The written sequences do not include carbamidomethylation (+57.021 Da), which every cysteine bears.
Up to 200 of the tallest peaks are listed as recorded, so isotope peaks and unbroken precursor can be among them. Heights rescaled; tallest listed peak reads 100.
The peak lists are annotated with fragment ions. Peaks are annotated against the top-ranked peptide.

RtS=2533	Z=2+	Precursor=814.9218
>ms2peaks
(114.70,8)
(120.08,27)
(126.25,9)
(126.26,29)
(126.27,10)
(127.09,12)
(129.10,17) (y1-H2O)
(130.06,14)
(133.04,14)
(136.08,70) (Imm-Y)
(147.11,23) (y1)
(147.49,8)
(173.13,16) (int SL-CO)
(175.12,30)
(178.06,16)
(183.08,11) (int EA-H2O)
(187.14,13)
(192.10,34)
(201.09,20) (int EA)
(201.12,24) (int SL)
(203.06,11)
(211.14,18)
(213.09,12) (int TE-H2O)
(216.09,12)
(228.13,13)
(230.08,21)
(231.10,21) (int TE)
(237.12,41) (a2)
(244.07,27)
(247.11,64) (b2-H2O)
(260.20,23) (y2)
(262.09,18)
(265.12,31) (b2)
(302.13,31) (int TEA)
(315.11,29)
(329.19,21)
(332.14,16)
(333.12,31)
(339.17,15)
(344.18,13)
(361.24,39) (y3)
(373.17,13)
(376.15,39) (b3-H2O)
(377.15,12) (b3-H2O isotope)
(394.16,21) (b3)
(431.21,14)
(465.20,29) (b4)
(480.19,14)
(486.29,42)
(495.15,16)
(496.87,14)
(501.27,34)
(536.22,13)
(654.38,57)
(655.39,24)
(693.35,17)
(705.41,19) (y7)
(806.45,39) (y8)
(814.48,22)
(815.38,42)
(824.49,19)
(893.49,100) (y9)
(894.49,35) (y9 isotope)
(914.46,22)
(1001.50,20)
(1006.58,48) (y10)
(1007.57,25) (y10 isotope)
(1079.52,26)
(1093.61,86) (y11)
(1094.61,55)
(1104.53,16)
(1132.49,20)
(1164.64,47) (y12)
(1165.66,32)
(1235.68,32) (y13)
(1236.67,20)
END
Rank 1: YTEAASLSTGSTVTIK
Posterior probability: 99%
Molecular formula: C70H117N17O27; Mass error: -0.9 ppm; Matched intensity: 49%; Bond coverage: 11 of 15; Species: Homo sapiens; Observed mass: 1627.829 Da; Termini: one end was not made by the enzyme; Order taken from the database: Y1-T2, G10-V13

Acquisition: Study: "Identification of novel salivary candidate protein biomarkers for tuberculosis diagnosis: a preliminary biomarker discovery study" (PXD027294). Organism(s): Homo sapiens. Conditions of this sample: material: saliva. The peptides come from proteins digested with trypsin. Acquisition details: instrument Q Exactive, fragmentation HCD.